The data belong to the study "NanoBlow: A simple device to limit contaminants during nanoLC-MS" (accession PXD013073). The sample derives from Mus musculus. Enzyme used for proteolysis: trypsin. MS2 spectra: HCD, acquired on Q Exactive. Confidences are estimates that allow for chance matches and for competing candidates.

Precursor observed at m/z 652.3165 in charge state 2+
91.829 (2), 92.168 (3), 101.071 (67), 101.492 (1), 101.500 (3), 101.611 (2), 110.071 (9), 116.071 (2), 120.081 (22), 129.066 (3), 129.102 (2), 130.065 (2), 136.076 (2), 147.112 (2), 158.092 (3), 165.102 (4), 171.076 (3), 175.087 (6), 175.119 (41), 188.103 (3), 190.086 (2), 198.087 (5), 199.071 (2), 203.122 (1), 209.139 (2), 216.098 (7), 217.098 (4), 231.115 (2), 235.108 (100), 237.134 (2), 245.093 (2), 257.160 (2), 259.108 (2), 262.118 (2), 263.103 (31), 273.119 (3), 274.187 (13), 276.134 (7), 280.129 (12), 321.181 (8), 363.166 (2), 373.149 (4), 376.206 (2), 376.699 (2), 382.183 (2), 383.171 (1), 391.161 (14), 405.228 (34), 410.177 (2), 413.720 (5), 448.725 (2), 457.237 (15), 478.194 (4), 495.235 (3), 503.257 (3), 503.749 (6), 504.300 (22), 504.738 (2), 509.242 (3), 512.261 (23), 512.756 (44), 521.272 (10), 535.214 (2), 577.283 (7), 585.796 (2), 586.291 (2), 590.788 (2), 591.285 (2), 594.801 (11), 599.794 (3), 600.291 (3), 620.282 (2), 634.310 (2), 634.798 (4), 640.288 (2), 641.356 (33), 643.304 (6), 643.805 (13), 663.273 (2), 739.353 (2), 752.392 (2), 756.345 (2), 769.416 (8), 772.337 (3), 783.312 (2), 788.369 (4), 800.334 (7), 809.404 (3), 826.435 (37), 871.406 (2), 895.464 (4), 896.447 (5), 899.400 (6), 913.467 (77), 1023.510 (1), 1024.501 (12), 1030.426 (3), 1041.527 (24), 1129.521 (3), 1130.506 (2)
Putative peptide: DFQSGQHVMVR, 99%
Modifications: none; Chemical formula: C55H86N18O17S; Monoisotopic mass: 1302.6139 Da; Intensity explained: 86%; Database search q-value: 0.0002; Protein: Vesicle-fusing ATPase (Nsf, P46460); Protein positions: 28-38; Protein's organism: Mus musculus; Order not fixed by the main ion series: none
Fragment ions: 175.119 = y1, 274.187 = y2, 405.228 = y3, 504.300 = y4, 641.356 = y5, 321.181 = y5^2+, 769.416 = y6, 826.435 = y7, 413.720 = y7^2+, 913.467 = y8, 457.237 = y8^2+, 1041.527 = y9, 521.272 = y9^2+, 594.801 = y10^2+, 263.103 = b2, 391.161 = b3, 478.194 = b4, 535.214 = b5, 663.273 = b6, 800.334 = b7, 899.400 = b8, 158.092 = y1-17, 257.160 = y2-17, 752.392 = y6-17, 376.699 = y6-17^2+, 809.404 = y7-17, 895.464 = y8-18, 896.447 = y8-17, 448.725 = y8-17^2+, 1023.510 = y9-18, 1024.501 = y9-17, 512.261 = y9-18^2+, 512.756 = y9-17^2+, 585.796 = y10-18^2+, 586.291 = y10-17^2+, 245.093 = b2-18, 373.149 = b3-18, 783.312 = b7-17, 235.108 = a2, 363.166 = a3, 772.337 = a7, 871.406 = a8, 643.304 = prec-18^2+, 643.805 = prec-17^2+, 188.103 = internal QS-28, 198.087 = internal QS-18, 203.122 = internal VM-28, 209.139 = internal HV-28, 216.098 = internal QS, 231.115 = internal VM, 237.134 = internal HV, 273.119 = internal QSG, 276.134 = internal FQ, 410.177 = internal SGQH, 101.071 = Q immonium, 110.071 = H immonium, 120.081 = F immonium